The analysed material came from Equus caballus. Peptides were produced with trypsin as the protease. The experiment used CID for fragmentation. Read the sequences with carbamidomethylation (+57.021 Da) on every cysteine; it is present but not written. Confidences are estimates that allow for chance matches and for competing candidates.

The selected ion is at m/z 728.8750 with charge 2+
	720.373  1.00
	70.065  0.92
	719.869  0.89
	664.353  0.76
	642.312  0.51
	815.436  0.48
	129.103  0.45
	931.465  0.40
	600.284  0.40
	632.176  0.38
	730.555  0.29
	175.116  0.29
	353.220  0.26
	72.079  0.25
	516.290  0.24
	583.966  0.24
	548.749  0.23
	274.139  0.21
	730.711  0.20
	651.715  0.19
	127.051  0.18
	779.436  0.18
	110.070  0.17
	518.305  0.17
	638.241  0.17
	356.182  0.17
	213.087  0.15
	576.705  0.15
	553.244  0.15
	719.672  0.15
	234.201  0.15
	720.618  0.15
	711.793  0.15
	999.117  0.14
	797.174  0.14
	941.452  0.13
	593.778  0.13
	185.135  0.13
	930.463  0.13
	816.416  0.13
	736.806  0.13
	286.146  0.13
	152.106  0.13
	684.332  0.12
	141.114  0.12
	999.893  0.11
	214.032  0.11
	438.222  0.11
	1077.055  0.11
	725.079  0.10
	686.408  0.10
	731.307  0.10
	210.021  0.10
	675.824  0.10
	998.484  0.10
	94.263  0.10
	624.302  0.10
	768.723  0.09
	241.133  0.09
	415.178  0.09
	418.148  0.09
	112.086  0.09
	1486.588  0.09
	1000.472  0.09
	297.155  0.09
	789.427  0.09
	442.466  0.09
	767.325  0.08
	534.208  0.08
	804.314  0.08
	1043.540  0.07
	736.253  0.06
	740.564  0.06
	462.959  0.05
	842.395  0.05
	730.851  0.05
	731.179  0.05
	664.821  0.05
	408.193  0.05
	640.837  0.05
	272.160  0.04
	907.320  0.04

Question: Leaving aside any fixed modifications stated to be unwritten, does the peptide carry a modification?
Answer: No, none.

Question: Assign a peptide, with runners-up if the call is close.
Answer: ERQLDEAVGNVAR
Estimated confidence: 0.99
Alternative assignments: nothing close

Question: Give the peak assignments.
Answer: imm. V 72.079, imm. R-NH3 112.086, y(1) 175.116, b(2) 286.146, internal-DEAV 415.178, y(5) 516.290, b(5)-H2O 624.302, b(5) 642.312, y(12)++ 664.353, precursor-H2O++ 719.869, precursor-NH3++ 720.373, y(8) 815.436, b(7) 842.395, y(9) 930.463, b(8) 941.452, b(9) 998.484, y(10) 1043.540

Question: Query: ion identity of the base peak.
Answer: m/z 720.373 is due to precursor-NH3++, that is, the whole peptide after loss of ammonia.